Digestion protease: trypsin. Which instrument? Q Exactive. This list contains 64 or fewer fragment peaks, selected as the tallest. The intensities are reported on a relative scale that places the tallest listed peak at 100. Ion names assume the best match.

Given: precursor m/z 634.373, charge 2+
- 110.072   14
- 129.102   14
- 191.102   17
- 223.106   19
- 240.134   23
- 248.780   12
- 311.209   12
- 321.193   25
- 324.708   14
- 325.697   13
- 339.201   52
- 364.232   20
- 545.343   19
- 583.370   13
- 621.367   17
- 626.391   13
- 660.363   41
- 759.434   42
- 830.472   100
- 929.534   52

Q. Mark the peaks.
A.
* 545.343 = y5
* 660.363 = y6 +D
* 759.434 = y7 +V
* 830.472 = y8 +A
* 929.534 = y9 +V
* 240.134 = b2 +(pyro)-QK
* 339.201 = b3 +V
* 223.106 = b2-NH3
* 321.193 = b3-H2O
* 311.209 = a3

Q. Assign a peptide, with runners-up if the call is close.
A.
1. (pyro)-QKVVAVDVASLR | 0.99